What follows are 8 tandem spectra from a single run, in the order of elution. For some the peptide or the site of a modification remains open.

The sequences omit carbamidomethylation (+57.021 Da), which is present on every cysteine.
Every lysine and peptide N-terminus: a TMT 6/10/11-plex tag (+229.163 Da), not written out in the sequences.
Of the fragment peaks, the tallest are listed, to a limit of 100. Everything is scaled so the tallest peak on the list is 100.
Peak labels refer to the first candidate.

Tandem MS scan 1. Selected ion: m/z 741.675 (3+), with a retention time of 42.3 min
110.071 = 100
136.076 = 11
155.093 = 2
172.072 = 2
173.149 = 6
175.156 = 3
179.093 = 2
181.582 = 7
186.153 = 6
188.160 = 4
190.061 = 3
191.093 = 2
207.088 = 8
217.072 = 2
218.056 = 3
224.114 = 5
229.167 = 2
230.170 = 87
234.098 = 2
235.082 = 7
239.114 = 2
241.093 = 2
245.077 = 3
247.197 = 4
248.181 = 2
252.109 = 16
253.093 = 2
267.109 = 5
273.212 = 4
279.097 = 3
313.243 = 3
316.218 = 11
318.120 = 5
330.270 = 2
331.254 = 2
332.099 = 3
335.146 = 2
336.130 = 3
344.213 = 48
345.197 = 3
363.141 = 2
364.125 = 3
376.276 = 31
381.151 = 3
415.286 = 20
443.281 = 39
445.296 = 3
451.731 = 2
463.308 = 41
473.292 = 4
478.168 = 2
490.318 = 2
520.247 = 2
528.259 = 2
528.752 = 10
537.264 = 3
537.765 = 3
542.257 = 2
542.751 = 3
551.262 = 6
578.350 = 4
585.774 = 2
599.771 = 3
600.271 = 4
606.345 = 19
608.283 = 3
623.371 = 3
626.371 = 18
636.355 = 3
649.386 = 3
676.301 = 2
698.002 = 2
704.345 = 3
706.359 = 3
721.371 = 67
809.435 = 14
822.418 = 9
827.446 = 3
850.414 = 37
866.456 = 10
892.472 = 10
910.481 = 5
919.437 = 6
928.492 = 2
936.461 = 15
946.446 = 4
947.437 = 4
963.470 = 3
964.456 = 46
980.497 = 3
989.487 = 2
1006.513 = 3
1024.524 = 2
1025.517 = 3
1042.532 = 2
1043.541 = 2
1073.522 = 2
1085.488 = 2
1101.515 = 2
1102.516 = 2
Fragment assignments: {"376.276": "y1 +K", "463.308": "y2 +S", "626.371": "y3 +Y", "827.446": "y5 +SN", "344.213": "b1 +N", "443.281": "b2 +V", "606.345": "b3 +Y", "721.371": "b4 +D", "850.414": "b5 +E", "964.456": "b6 +N", "1101.515": "b7 +H", "551.262": "b7^2+", "608.283": "b8^2+ +N", "445.296": "y2-H2O", "809.435": "y5-H2O", "910.481": "y6-H3PO4", "1024.524": "y7-H3PO4", "704.345": "b4-NH3", "946.446": "b6-H2O", "947.437": "b6-NH3", "542.257": "b7-H2O^2+", "542.751": "b7-NH3^2+", "599.771": "b8-NH3^2+", "316.218": "a1", "415.286": "a2", "578.350": "a3", "822.418": "a5", "936.461": "a6", "1073.522": "a7", "224.114": "internal NH-CO", "245.077": "internal DE", "252.109": "internal NH", "279.097": "internal YD", "363.141": "internal ENH-H2O", "381.151": "internal ENH", "110.071": "immonium H", "136.076": "immonium Y", "230.170": "intact tag", "600.271": "b8-NH3^2+ 13C"}
Assignment: NVYDENHNT(ph)SNYSK (60%) / NVYDENHNTS(ph)NYSK (40%)
Localization is not certain.
Neutral mass: 2222.003 Da

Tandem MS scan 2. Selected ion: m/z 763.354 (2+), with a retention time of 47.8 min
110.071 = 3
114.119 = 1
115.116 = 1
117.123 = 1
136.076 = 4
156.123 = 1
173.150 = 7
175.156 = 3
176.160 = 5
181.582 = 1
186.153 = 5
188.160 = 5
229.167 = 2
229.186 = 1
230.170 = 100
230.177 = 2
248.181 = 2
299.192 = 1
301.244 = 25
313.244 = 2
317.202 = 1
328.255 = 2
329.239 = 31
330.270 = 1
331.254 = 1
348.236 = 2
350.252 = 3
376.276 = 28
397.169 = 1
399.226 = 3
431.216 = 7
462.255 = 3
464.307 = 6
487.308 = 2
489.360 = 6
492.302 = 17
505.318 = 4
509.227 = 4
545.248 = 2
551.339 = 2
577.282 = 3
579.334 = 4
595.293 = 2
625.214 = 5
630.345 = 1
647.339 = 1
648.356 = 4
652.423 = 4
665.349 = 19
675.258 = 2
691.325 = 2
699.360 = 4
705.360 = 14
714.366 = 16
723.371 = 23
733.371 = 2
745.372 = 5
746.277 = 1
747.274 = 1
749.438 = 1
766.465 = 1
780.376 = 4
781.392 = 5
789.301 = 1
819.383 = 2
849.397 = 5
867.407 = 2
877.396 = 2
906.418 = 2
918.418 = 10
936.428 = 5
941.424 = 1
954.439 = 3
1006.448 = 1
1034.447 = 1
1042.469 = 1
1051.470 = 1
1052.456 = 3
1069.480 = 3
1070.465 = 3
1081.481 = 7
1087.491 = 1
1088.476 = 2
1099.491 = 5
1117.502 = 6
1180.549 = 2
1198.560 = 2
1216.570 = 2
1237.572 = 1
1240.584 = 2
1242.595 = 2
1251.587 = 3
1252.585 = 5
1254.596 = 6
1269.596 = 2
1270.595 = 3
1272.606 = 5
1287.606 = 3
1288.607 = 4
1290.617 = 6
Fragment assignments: {"376.276": "y1 +K", "505.318": "y2 +E", "665.349": "y3 +C", "780.376": "y4 +D", "329.239": "b1 +V", "492.302": "b2 +Y", "579.334": "b3 +S", "487.308": "y2-H2O", "647.339": "y3-H2O", "849.397": "y5-H3PO4", "936.428": "y6-H3PO4", "1099.491": "y7-H3PO4", "648.356": "b4-H3PO4", "1052.456": "b7-H3PO4", "301.244": "a1", "464.307": "a2", "551.339": "a3", "714.366": "precursor-H3PO4^2+", "136.076": "immonium Y", "230.170": "intact tag"}
Assignment: VYSS(ph)DCEK (95%)
Chemical formula: C56[13C]8H103N12[15N]2O24PS; Share of listed intensity explained: 52%; Neutral mass: 1524.693 Da

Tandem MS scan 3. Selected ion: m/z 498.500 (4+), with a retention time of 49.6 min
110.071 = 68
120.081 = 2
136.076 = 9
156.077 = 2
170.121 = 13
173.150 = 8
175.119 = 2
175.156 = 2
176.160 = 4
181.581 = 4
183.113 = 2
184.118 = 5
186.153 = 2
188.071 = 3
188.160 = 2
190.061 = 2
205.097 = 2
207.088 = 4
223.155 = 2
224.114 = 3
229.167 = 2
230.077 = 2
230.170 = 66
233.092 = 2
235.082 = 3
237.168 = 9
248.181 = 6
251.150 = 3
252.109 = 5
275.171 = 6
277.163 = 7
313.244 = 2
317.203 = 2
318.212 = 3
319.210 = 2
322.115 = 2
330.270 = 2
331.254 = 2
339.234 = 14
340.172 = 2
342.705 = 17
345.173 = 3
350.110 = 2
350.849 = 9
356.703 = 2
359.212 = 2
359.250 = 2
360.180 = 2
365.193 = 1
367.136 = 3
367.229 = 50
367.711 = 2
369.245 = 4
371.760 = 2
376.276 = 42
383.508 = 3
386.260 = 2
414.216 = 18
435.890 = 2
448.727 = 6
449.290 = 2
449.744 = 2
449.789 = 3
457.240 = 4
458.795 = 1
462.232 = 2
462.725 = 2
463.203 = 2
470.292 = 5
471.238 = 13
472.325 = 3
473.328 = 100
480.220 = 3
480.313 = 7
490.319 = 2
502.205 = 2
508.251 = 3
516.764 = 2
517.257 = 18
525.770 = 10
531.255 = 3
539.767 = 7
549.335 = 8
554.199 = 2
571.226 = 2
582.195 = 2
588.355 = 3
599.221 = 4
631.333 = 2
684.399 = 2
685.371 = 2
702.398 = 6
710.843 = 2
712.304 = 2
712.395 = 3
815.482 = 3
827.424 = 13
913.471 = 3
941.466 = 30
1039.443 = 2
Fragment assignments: {"376.276": "y1 +K", "473.328": "y2 +P", "237.168": "y2^2+", "588.355": "y3 +D", "702.398": "y4 +N", "815.482": "y5 +L", "367.229": "b1 +H", "184.118": "b1^2+", "480.313": "b2 +I", "463.203": "b5^2+ +S(ph)YD", "1039.443": "b6 +N", "359.250": "y1-NH3", "685.371": "y4-NH3", "549.335": "b3-H3PO4", "275.171": "b3-H3PO4^2+", "712.395": "b4-H3PO4", "356.703": "b4-H3PO4^2+", "827.424": "b5-H3PO4", "414.216": "b5-H3PO4^2+", "941.466": "b6-H3PO4", "471.238": "b6-H3PO4^2+", "539.767": "b7-H3PO4^2+", "710.843": "b10-H3PO4^2+", "339.234": "a1", "223.155": "internal HL-CO", "224.114": "internal NH-CO", "230.077": "internal DN", "251.150": "internal HL", "252.109": "internal NH", "365.193": "internal NHL", "367.136": "internal DNH", "480.220": "internal DNHL", "110.071": "immonium H", "136.076": "immonium Y", "230.170": "intact tag"}
Assignment: HIS(ph)YDNHLNDPK (99%)
Chemical formula: C79[13C]8H134N21[15N]2O28P; Share of listed intensity explained: 69%; Neutral mass: 1989.971 Da

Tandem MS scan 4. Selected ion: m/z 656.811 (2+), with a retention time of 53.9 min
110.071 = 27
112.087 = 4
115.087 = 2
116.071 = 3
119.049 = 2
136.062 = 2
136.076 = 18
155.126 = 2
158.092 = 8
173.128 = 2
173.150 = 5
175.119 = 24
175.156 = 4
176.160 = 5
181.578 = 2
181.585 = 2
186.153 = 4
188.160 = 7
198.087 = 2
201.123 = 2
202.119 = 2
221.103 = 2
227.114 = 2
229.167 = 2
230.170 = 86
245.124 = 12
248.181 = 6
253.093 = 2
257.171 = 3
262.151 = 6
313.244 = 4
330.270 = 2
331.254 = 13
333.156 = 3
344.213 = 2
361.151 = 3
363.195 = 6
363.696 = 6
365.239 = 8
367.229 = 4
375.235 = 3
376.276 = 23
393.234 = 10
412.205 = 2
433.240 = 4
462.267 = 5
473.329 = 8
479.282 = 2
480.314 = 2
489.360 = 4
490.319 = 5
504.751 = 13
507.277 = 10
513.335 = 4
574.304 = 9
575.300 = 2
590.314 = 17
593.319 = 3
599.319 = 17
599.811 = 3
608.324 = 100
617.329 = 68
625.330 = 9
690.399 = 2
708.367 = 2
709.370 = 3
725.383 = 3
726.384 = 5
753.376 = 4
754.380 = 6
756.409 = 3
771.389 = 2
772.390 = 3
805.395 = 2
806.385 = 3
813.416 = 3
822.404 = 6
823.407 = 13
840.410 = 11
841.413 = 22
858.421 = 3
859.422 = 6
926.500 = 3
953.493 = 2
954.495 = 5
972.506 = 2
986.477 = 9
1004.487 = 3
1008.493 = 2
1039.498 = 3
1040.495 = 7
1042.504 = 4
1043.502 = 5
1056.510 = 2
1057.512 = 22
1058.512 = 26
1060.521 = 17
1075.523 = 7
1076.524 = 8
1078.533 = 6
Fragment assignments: {"175.119": "y1 +R", "262.151": "y2 +S", "375.235": "y3 +I", "462.267": "y4 +S", "625.330": "y5 +Y", "393.234": "b1 +Y", "507.277": "b2 +N", "158.092": "y1-NH3", "245.124": "y2-NH3", "708.367": "y6-H3PO4", "822.404": "y7-H3PO4", "590.314": "b3-H3PO4", "753.376": "b4-H3PO4", "840.410": "b5-H3PO4", "953.493": "b6-H3PO4", "365.239": "a1", "479.282": "a2", "112.087": "immonium R-NH3", "136.076": "immonium Y", "230.170": "intact tag"}
Assignment: YNT(ph)YSISR (98%)
Chemical formula: C52[13C]4H87N13[15N]O20P; Share of listed intensity explained: 29%; Neutral mass: 1311.607 Da

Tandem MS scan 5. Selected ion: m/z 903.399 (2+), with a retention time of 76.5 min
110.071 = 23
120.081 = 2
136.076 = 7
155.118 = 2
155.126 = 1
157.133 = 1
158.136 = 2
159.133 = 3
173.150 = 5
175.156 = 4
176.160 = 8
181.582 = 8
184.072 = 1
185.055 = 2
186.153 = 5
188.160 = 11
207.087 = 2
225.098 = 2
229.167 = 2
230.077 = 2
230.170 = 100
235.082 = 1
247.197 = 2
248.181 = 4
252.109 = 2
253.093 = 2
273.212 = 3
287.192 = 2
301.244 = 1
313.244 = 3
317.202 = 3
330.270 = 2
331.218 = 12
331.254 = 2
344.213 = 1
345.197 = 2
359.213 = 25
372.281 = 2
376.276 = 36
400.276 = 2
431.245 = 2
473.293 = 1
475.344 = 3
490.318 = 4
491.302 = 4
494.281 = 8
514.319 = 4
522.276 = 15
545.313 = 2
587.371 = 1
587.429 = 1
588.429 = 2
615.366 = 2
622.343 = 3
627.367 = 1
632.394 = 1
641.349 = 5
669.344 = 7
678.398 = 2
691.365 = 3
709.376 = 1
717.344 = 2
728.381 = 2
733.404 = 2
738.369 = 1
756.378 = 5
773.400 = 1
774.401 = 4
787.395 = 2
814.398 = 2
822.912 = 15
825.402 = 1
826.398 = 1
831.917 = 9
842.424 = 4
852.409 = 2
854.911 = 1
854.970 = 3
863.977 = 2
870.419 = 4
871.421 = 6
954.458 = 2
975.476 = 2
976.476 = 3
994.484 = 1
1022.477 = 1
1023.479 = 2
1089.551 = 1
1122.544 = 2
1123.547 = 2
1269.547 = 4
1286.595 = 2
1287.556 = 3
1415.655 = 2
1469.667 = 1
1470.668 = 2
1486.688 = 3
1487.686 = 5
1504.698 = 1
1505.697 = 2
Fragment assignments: {"376.276": "y1 +K", "491.302": "y2 +D", "622.343": "y3 +M", "359.213": "b1 +E", "522.276": "b2 +Y", "669.344": "b3 +F", "756.378": "b4 +S", "870.419": "b5 +N", "473.293": "y2-H2O", "691.365": "y4-H3PO4", "738.369": "b4-H2O", "852.409": "b5-H2O", "331.218": "a1", "494.281": "a2", "641.349": "a3", "728.381": "a4", "842.424": "a5", "120.081": "immonium F", "136.076": "immonium Y", "230.170": "intact tag"}
Assignment: EYFSNM(ox)S(ph)MDK (98%)
Chemical formula: C69[13C]8H119N14[15N]2O27PS2; Share of listed intensity explained: 51%; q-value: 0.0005; Neutral mass: 1804.783 Da

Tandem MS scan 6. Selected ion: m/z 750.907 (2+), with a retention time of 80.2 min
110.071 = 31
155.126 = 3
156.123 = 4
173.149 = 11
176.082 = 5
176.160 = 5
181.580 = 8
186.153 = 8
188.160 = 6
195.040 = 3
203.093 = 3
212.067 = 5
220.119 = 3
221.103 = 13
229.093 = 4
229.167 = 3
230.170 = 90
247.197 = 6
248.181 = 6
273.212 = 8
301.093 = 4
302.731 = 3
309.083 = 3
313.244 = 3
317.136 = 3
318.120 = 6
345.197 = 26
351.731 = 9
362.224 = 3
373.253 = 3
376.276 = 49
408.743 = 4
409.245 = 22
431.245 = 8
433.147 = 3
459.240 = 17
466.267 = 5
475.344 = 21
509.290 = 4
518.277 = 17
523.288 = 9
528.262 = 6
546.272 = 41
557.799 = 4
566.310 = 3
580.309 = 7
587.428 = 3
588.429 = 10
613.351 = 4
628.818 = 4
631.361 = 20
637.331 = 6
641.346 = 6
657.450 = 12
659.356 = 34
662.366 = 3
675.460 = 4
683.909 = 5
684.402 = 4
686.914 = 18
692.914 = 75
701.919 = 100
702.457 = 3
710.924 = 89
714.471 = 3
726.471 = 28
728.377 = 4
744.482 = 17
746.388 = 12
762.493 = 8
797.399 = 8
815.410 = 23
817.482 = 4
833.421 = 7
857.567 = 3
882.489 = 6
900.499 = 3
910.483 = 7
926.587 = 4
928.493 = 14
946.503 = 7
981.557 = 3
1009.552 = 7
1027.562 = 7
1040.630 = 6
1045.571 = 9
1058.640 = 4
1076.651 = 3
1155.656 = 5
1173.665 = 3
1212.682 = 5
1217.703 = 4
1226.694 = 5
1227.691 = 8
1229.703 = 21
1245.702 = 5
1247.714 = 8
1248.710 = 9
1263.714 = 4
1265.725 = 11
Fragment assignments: {"376.276": "y1 +K", "475.344": "y2 +V", "588.429": "y3 +I", "345.197": "b1 +D", "459.240": "b2 +N", "546.272": "b3 +S", "659.356": "b4 +I", "746.388": "b5 +S", "657.450": "y4-H3PO4", "744.482": "y5-H3PO4", "857.567": "y6-H3PO4", "1058.640": "y8-H3PO4", "528.262": "b3-H2O", "641.346": "b4-H2O", "728.377": "b5-H2O", "815.410": "b6-H3PO4", "928.493": "b7-H3PO4", "1027.562": "b8-H3PO4", "431.245": "a2", "518.277": "a3", "631.361": "a4", "701.919": "precursor-H3PO4^2+", "230.170": "intact tag"}
Assignment: DNSISS(ph)IVK (90%) / DNSIS(ph)SIVK (5%)
Localization is not certain.
Chemical formula: C56[13C]8H112N13[15N]2O23P; Share of listed intensity explained: 46%; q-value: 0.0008; Neutral mass: 1499.799 Da

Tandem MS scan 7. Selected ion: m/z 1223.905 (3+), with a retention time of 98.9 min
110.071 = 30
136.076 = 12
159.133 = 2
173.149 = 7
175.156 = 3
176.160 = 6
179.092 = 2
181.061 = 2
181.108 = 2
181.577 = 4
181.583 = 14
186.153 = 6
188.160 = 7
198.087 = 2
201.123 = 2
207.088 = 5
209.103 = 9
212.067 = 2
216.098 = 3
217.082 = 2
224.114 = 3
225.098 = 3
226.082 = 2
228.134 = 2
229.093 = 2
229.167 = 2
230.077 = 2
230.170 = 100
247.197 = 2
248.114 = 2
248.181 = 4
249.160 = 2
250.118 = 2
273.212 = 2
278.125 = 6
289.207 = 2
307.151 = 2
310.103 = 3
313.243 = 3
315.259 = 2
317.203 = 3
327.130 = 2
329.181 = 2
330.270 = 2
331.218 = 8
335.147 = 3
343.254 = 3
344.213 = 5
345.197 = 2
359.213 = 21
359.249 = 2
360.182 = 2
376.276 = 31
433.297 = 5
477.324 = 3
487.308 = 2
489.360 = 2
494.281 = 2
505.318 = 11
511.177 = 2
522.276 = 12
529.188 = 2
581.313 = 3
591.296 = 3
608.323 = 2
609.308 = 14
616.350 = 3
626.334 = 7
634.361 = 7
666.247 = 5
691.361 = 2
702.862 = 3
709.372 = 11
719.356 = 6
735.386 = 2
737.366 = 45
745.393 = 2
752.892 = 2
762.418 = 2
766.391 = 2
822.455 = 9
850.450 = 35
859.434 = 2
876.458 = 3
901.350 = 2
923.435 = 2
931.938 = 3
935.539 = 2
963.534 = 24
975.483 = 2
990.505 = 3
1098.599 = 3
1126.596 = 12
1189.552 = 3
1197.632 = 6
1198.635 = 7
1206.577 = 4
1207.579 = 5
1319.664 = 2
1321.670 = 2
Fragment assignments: {"376.276": "y1 +K", "505.318": "y2 +E", "634.361": "y3 +E", "762.418": "y4 +Q", "876.458": "y5 +N", "990.505": "y6 +N", "1206.577": "y8 +SE", "1319.664": "y9 +I", "359.213": "b1 +E", "522.276": "b2 +Y", "609.308": "b3 +S", "737.366": "b4 +Q", "850.450": "b5 +I", "963.534": "b6 +L", "1126.596": "b7 +Y", "1197.632": "b8 +A", "359.249": "y1-NH3", "487.308": "y2-H2O", "616.350": "y3-H2O", "745.393": "y4-NH3", "859.434": "y5-NH3", "1189.552": "y8-NH3", "591.296": "b3-H2O", "719.356": "b4-H2O", "766.391": "b11-H3PO4^2+", "931.938": "b14-H3PO4^2+", "331.218": "a1", "494.281": "a2", "581.313": "a3", "709.372": "a4", "822.455": "a5", "935.539": "a6", "1098.599": "a7", "181.108": "internal AH-CO", "198.087": "internal SQ-H2O", "201.123": "internal IS", "209.103": "internal AH", "216.098": "internal SQ", "217.082": "internal ES", "228.134": "internal IN", "229.093": "internal NN", "329.181": "internal SQI", "110.071": "immonium H", "136.076": "immonium Y", "230.170": "intact tag", "1198.635": "b8 13C", "1207.579": "y8 13C"}
Assignment: EYSQILYAHS(ph)QESDINYISENNQEEK (85%) / EYSQILYAHSQES(ph)DINYISENNQEEK (10%)
Localization is not certain.
Chemical formula: C150[13C]8H240N37[15N]2O59P; Share of listed intensity explained: 74%; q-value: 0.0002; Neutral mass: 3668.693 Da

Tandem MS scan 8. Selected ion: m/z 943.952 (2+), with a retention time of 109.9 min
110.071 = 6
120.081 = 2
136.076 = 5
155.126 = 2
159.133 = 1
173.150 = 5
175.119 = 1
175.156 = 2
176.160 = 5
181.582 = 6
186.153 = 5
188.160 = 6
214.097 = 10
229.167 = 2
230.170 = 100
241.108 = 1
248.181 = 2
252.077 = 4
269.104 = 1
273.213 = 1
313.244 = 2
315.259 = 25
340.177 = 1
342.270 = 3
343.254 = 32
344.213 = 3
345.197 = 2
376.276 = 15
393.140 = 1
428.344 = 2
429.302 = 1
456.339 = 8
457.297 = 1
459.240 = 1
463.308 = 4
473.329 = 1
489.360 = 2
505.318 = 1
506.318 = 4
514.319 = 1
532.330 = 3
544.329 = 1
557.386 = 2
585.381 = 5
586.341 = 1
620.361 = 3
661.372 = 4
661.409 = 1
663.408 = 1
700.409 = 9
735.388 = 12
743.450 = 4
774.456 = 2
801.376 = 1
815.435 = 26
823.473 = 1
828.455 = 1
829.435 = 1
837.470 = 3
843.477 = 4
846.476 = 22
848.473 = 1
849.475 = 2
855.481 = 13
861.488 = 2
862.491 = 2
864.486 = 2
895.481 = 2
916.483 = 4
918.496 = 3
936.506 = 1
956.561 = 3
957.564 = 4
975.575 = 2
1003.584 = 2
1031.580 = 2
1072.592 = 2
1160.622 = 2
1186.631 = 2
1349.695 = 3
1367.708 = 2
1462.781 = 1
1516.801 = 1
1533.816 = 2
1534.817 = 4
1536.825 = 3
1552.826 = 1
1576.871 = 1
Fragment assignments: {"376.276": "y1 +K", "463.308": "y2 +S", "343.254": "b1 +I", "506.318": "b2 +Y", "620.361": "b3 +N", "735.388": "b4 +D", "848.473": "b5 +I", "532.330": "y3-H3PO4", "661.372": "y4-H3PO4", "774.456": "y5-H3PO4", "315.259": "a1", "393.140": "internal YND", "136.076": "immonium Y", "230.170": "intact tag"}
Assignment: IYNDIS(ph)IES(ph)SK (95%)
Chemical formula: C71[13C]8H131N15[15N]2O31P2; Share of listed intensity explained: 46%; Neutral mass: 1885.889 Da

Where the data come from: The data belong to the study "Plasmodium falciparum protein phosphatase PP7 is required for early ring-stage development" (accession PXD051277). Source organism: Plasmodium falciparum 3D7. Sample conditions: strain: 3D7 DiCre PP7-HA:loxP; material: schizonts (saponin-lysed parasite pellet); medium: RPMI 1640 with Albumax II in human erythrocytes; extract: SMOAC phosphopeptide enrichment, basic reversed-phase fractionation; tmt channels: vehicle (DMSO) vs rapamycin-induced PP7 disruption, 5 each; fraction: fraction 4. Protease for the digest: trypsin. Instrument: Orbitrap Eclipse (fragmentation by HCD).